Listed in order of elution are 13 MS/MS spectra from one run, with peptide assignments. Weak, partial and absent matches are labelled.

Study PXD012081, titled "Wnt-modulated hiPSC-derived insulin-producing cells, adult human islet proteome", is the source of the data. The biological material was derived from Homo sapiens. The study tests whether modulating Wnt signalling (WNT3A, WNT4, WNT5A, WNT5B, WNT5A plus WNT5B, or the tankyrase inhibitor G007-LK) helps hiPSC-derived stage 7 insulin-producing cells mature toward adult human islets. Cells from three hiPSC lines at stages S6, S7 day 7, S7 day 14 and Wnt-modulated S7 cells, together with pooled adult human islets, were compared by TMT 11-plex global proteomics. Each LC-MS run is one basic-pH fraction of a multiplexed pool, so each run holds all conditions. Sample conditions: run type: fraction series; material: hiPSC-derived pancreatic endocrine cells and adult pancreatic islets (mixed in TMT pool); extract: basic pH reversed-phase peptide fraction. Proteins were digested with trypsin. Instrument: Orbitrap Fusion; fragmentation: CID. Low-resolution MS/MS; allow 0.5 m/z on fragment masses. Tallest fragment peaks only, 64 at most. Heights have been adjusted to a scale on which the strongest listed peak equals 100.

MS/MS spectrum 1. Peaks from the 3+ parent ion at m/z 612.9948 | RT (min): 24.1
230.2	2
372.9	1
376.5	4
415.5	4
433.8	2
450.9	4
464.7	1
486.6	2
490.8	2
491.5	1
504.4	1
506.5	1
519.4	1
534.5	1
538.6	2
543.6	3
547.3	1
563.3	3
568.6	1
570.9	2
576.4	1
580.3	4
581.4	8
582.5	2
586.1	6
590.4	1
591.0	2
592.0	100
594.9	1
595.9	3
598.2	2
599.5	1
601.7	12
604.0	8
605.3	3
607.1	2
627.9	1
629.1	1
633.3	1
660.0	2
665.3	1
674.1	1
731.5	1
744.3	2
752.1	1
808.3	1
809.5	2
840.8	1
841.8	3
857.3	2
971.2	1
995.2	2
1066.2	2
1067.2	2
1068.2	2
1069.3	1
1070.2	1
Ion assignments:
  490.8 y6^2
  543.6 b7^2
  563.3 b3-H2O
  581.4 b3
  582.5 b3+i
  605.3 y3
Best hit: (+229.16)-HTIYINNM(+15.99)NDK(+229.16) [99%]
Matched intensity: 9% | Bonds covered: 4 of 10 | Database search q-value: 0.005 | From protein: U2 small nuclear ribonucleoprotein B'' (SNRPB2, P08579) | Organism: Homo sapiens | Termini: one end was not made by the enzyme

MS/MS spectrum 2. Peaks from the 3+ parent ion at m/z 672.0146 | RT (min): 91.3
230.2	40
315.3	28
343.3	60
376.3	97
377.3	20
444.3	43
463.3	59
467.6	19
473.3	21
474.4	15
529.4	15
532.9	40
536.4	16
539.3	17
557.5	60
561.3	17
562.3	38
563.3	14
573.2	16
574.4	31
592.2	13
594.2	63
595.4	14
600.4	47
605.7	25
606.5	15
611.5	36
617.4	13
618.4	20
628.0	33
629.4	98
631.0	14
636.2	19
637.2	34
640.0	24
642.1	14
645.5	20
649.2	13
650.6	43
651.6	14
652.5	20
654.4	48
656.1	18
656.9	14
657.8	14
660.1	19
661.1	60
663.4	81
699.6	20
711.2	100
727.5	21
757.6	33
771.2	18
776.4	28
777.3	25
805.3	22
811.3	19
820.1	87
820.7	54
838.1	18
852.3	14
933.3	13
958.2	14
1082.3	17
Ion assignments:
  376.3 y1
  377.3 y1+i
  463.3 y2
  536.4 b7^2
  594.2 b8^2 or y3
  600.4 b3
  629.4 b9^2
  650.6 y9^2
  711.2 b10^2
  757.6 y4
  776.4 b11^2
  820.1 b12^2
Best hit: (+229.16)-EQLDN(+0.98)QLDAYMSK(+229.16) [65%]; or (+229.16)-EQLDNQ(+0.98)LDAYMSK(+229.16) [25%]
Positional isomers that this scan does not fully resolve.
From protein: Chromatin target of PRMT1 protein (CHTOP, Q9Y3Y2) | Organism: Homo sapiens

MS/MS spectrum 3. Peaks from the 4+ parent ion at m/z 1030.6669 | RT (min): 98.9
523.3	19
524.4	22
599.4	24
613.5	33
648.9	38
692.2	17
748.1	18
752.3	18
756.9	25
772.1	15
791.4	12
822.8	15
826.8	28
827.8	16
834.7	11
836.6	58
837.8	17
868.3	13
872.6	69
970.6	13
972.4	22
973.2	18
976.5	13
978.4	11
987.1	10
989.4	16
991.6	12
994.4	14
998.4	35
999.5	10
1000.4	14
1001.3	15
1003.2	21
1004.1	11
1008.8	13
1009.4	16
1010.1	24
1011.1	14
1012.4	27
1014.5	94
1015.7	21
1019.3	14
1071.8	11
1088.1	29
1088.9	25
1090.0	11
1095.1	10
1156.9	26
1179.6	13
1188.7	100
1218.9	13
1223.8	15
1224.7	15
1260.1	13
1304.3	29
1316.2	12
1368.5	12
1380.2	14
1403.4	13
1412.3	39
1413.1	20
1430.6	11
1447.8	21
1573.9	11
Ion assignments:
  613.5 b8^2
  648.9 b9^2
  756.9 b11^2
  836.6 y6
  868.3 b5
  872.6 b13^2
  970.6 b15^2
  1014.5 b6-NH3
  1188.7 y20^2
  1304.3 y22^2
  1316.2 b21^2
  1368.5 y23^2
  1412.3 y24^2
  1447.8 y25^2
  1573.9 b26^2
Best hit: (+229.16)-GNC(+57.02)FC(+57.02)YGHASEC(+57.02)APVDGFNEEVEGMVHGHC(+57.02)M(+15.99)C(+57.02)R at M+1 [90%]
Matched intensity: 41% | Bonds covered: 10 of 32 | From protein: Laminin subunit beta-1 (LAMB1, P07942) | Organism: Homo sapiens

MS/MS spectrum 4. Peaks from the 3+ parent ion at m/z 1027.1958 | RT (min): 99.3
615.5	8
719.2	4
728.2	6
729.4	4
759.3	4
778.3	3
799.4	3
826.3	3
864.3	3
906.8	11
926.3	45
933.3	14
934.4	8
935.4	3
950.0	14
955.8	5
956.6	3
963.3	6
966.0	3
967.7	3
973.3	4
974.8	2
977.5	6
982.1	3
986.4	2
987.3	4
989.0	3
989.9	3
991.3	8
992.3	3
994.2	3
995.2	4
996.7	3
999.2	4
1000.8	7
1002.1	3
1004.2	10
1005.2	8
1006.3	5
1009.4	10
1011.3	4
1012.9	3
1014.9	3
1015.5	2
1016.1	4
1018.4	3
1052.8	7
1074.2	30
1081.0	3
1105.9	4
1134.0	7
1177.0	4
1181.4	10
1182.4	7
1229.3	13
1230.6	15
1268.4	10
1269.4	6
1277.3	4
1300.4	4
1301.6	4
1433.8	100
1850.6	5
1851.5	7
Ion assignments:
  728.2 b6
  729.4 b6+i
  826.3 b16^2
  864.3 b8-H2O
  906.8 y18^2
  926.3 b18^2
  933.3 y9
  934.4 y9+i
  950.0 y19^2
  987.3 y10-NH3
  1004.2 y10
  1005.2 y10+i
  1011.3 b9
  1074.2 b21^2
  1181.4 b11
  1182.4 b11+i
  1229.3 y12
  1268.4 b12 or y26^2
  1300.4 y13
  1850.6 b18
  1851.5 b18+i
Best hit: (+229.16)-VASGPSPGEGISPQSAQAPQAPGDNHVVPV [90%]
Matched intensity: 43% | Bonds covered: 9 of 29 | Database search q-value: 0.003 | From protein: Major vault protein (MVP, Q14764) | Organism: Homo sapiens | Termini: one end was not made by the enzyme

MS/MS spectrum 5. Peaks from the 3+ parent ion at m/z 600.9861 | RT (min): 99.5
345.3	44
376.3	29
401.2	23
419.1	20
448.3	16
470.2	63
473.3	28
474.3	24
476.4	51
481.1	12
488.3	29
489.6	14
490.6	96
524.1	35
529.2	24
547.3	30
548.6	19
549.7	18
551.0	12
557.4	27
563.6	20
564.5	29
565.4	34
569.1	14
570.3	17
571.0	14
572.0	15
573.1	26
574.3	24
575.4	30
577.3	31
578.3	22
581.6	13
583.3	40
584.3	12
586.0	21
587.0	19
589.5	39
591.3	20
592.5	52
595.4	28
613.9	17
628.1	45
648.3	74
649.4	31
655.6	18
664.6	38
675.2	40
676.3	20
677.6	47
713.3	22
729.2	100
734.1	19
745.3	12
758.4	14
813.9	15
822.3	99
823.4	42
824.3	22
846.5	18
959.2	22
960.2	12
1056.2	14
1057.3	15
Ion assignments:
  345.3 b1
  448.3 y3
  490.6 b7^2
  529.2 y4-H2O or y8^2
  547.3 y4
  563.6 b8^2
  577.3 y9^2
  591.3 b3
  628.1 b9^2
  648.3 b4
  649.4 b4+i
  655.6 y11^2
  675.2 y5
  676.3 y5+i
  677.6 b10^2
  729.2 y12^2
  734.1 b11^2
  745.3 b5
  813.9 b12^2
  822.3 y6
  823.4 y6+i
Best hit: (+229.16)-N(+0.98)FVGPPHFQVIC(+57.02)R [98%]
Matched intensity: 45% | Bonds covered: 11 of 12 | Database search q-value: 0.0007 | From protein: Cytoplasmic FMR1-interacting protein 1 (CYFIP1, Q7L576) | Organism: Homo sapiens

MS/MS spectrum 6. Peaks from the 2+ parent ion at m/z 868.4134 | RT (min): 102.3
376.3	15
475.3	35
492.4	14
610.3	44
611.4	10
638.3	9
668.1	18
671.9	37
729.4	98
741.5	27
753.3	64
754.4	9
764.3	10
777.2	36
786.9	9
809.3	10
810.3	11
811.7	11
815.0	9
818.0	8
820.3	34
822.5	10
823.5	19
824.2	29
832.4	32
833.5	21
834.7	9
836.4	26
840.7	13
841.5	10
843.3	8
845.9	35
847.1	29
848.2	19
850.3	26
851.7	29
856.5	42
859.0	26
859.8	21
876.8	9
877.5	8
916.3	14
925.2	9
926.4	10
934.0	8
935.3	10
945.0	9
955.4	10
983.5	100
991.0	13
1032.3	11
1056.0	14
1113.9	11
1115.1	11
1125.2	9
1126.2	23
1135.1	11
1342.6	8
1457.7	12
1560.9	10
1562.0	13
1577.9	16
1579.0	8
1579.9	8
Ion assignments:
  610.3 b4
  611.4 b4+i
  671.9 b10^2
  729.4 b11^2
  753.3 y6
  754.4 y6+i
  820.3 b6
  916.3 y7
  983.5 b7
  1342.6 b10
  1457.7 b11
Best hit: (+229.16)-DAGHPLYPFN(+0.98)DPY [50%]

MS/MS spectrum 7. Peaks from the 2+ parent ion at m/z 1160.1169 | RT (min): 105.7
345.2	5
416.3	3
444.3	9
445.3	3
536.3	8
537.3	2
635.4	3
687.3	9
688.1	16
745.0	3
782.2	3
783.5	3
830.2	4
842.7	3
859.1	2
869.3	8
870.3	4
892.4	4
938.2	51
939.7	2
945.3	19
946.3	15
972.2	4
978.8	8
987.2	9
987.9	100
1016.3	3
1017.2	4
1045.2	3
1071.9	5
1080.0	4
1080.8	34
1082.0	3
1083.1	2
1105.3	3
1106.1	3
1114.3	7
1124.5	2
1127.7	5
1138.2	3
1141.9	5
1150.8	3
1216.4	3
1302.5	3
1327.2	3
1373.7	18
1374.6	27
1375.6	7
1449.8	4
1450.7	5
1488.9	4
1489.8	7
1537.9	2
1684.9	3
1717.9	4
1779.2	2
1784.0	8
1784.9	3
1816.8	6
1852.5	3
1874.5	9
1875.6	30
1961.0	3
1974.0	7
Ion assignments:
  345.2 b1
  416.3 a2
  444.3 b2
  445.3 b2+i
  536.3 y2
  537.3 y2+i
  635.4 y3
  687.3 y7^2
  745.0 y8^2
  782.2 y4
  830.2 b5
  869.3 y5
  870.3 y5+i
  938.2 y11^2
  945.3 b6
  987.9 y12^2
  1016.3 y6
  1150.8 precursor-H2O^2
  1302.5 b7
  1373.7 y7
  1449.8 b8
  1488.9 y8
  1974.0 y12
Best hit: (+229.16)-DVPC(+57.02)EDK(+229.16)FSFVC(+57.02)K(+229.16) at M+1 [99%]
Matched intensity: 50% | Bonds covered: 9 of 12 | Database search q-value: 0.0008 | From protein: Lithostathine-1-alpha (REG1A, P05451) | Organism: Homo sapiens

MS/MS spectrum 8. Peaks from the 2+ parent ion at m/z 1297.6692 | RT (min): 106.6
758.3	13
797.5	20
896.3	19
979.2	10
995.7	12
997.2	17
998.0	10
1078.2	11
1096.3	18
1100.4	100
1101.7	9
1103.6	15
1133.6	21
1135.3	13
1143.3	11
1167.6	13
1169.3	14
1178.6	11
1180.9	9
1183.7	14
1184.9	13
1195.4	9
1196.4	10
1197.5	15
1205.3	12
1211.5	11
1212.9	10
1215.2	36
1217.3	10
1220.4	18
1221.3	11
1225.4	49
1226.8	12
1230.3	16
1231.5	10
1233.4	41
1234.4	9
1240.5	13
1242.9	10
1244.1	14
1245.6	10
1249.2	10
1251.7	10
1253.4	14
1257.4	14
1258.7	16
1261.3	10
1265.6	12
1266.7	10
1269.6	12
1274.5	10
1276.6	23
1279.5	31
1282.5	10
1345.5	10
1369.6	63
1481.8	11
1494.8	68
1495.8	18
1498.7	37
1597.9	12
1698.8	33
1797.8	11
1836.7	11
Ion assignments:
  758.3 y7
  797.5 b5
  896.3 b6
  1096.3 b8
  1100.4 y10
  1133.6 y21^2
  1197.5 a9 or y11-H2O
  1215.2 y11
  1225.4 b9
  1282.5 b10
  1369.6 y13
  1494.8 b12
  1495.8 b12+i
  1498.7 y14
  1698.8 y16
  1797.8 y17
  1836.7 b15
Best hit: (+229.16)-VPEIEVTVEGPN(+0.98)NNNPQTSAVR [85%]
Matched intensity: 47% | Bonds covered: 9 of 21 | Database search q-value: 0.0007 | From protein: General transcription factor II-I (GTF2I, P78347) | Organism: Homo sapiens

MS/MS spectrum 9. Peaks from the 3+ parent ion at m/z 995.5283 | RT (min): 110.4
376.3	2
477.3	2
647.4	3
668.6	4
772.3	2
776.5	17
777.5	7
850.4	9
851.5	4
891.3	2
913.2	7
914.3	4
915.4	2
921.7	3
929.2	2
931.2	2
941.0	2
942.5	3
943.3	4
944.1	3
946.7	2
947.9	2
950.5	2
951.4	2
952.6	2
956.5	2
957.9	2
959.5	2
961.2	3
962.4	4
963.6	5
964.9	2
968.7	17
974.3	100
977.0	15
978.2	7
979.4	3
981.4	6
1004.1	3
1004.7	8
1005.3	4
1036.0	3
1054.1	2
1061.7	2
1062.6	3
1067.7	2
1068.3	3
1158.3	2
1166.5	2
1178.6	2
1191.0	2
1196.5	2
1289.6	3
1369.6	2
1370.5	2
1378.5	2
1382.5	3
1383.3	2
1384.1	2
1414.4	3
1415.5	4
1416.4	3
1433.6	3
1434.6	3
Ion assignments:
  776.5 y9^2
  850.4 y5
  851.5 y5+i
  977.0 b6
  978.2 y6
  979.4 y6+i
  1004.7 y13^2
  1067.7 b14^2
Best hit: (+229.16)-LGEM(+15.99)WN(+0.98)NLNDSEK(+229.16)QPYITK(+229.16) [65%]; or (+229.16)-LGEM(+15.99)WNNLN(+0.98)DSEK(+229.16)QPYITK(+229.16) [20%]; or (+229.16)-LGEM(+15.99)WNN(+0.98)LNDSEK(+229.16)QPYITK(+229.16) [5%]
Positional isomers that this scan does not fully resolve.
From protein: High mobility group protein B3 (HMGB3, O15347) | Organism: Homo sapiens

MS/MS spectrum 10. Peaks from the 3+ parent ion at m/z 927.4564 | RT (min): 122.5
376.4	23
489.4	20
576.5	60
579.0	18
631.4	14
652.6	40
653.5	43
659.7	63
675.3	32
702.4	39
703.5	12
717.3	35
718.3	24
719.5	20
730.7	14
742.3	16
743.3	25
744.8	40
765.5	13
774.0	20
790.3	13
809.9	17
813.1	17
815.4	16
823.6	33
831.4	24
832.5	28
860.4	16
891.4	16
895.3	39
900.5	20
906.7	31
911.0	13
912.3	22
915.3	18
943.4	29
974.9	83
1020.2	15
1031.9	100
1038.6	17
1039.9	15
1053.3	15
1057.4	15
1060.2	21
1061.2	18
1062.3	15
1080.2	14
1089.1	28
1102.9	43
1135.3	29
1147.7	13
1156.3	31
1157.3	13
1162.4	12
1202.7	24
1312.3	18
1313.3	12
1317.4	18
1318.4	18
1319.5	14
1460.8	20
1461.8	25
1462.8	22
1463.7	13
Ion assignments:
  376.4 y1
  489.4 y2
  576.5 y3
  631.4 b3
  675.3 y4
  702.4 b4
  703.5 b4+i
  774.0 b11^2
  790.3 y5
  813.1 y12^2
  815.4 b5
  823.6 b12^2
  943.4 b6
  1020.2 y7
  1039.9 y16^2
  1053.3 b16^2
  1057.4 b7
  1102.9 b17^2
  1135.3 y8
  1156.3 b8
  1157.3 b8+i
Best hit: (+229.16)-C(+57.02)QLALQNVC(+57.02)DDVDN(+0.98)DDVSLK(+229.16) [80%]

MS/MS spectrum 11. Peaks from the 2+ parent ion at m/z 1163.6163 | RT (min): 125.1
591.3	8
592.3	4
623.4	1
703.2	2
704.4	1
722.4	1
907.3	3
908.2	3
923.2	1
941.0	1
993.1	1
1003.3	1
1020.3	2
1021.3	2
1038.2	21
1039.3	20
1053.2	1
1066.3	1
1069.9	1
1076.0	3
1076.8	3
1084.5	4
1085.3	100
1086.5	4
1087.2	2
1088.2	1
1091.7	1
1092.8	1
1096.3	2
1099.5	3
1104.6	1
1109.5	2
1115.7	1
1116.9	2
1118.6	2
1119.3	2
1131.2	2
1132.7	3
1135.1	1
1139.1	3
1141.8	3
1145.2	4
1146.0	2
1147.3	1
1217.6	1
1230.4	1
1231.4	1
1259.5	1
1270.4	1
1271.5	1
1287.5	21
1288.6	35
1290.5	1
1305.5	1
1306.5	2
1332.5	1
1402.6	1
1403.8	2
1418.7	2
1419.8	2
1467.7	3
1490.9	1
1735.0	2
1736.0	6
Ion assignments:
  591.3 b3
  592.3 b3+i
  907.3 y6
  1021.3 b8-NH3
  1038.2 b8
  1287.5 y10
  1288.6 b11-NH3
  1418.7 b12
  1419.8 b12+i
Best hit: (+229.16)-VFDGTSSN(+0.98)GPLLGQVC(+57.02)SK(+229.16) at M+1 [45%]

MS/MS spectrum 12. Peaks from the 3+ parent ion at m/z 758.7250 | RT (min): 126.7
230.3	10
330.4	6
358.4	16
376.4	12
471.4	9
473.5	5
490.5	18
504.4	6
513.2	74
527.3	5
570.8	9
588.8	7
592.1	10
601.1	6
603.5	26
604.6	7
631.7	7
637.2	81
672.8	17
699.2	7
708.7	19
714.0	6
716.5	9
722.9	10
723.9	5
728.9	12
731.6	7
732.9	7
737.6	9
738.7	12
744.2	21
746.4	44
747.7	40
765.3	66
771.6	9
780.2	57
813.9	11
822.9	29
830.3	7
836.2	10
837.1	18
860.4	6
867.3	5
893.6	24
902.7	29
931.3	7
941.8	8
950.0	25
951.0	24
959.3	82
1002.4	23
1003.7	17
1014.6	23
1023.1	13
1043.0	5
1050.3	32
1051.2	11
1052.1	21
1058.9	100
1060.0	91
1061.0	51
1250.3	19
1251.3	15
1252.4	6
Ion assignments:
  330.4 a1
  358.4 b1 or y1-H2O
  376.4 y1
  471.4 b2
  473.5 y2-NH3
  490.5 y2
  570.8 y8^2
  603.5 y3
  604.6 y3+i
  637.2 b9^2
  699.2 y11-H2O^2
  714.0 b11-H2O^2
  716.5 y4
  722.9 b11^2
  746.4 b4
  765.3 y12^2
  780.2 b12^2
  860.4 b5
  902.7 y14^2
  950.0 b15^2 or y15-H2O^2
  959.3 y15^2
Best hit: (+229.16)-QLC(+57.02)DNAGFDATNILNK(+229.16) with a sodium ion in place of a proton (+21.982 Da) (unlocalised) [90%]
From protein: T-complex protein 1 subunit eta (CCT7, Q99832) | Organism: Homo sapiens

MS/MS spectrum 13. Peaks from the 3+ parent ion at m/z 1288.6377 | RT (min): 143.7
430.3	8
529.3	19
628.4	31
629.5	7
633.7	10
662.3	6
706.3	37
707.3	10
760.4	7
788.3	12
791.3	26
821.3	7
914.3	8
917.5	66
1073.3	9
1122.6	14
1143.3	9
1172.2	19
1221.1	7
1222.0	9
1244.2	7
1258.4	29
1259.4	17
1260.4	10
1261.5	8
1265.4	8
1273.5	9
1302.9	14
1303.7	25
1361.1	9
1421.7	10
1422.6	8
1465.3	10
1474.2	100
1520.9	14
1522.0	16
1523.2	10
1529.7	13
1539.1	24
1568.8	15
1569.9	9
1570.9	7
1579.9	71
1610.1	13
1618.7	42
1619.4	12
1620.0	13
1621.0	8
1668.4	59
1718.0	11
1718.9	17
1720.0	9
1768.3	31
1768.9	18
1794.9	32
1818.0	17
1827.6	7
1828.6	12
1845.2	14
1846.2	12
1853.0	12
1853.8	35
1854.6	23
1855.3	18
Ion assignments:
  430.3 b2
  529.3 b3
  628.4 b4
  629.5 b4+i
  706.3 y6
  707.3 y6+i
  760.4 a5
  788.3 b5
  821.3 y7
  917.5 b6
  1222.0 y20^2
  1303.7 y21^2
  1361.1 y22^2
  1421.7 b10
  1422.6 b10+i
  1465.3 y24-H2O^2
  1474.2 y24^2
  1520.9 b11
  1529.7 y25-H2O^2
  1539.1 y25^2
  1568.8 y12
  1569.9 y12+i
  1579.9 b24^2
  1618.7 y26^2
  1668.4 y27^2
  1718.0 y28^2
  1718.9 b13
  1720.0 b13+i
  1768.3 y29^2
  1794.9 b28^2
  1845.2 b29^2
Best hit: (+229.16)-VTVVC(+57.02)EPEDYVVVSTEMQ(+0.98)SSESK(+229.16)DTSLETR [70%]